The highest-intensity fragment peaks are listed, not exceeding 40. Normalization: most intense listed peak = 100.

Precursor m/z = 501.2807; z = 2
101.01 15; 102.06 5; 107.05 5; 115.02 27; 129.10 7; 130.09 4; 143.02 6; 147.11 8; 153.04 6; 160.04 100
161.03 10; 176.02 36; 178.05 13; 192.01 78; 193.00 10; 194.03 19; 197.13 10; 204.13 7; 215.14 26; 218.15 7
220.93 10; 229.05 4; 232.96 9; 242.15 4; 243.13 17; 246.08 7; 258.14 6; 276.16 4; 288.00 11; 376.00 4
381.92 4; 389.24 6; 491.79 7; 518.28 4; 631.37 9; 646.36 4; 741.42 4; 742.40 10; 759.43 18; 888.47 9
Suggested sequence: LEQLELEK
Posterior probability: 0.99
Alternatives: none found
PTMs: none | Molecular formula: C44H76N10O16 | Mass error: +2.8 ppm | Matched intensity: 25% | Backbone bonds with an ion: 7 of 7 | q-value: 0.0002 | Protein: Protein FAM107B (FAM107B, Q9H098) | Measured neutral mass: 1000.547 Da
Peak labels: 215.14: a2 | 759.43: y6 | 243.13: b2 | 742.40: y6-NH3 | 631.37: y5 | 888.47: y7 | 147.11: y1 | 129.10: y1-H2O | 389.24: y3 | 258.14: y2-H2O | 102.06: imm. E | 741.42: y6-H2O | 130.09: y1-NH3 | 518.28: y4 | 276.16: y2

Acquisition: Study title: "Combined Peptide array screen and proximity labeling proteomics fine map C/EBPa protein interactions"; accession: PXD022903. Sample species: Homo sapiens. Experimental condition: strain: NB4; material: cells; extract: neutravidin pulldown of biotinylated proteins; method: BioID, label-free DDA, Q Exactive HF-X. Cleaved with trypsin. Fragmentation technique: HCD.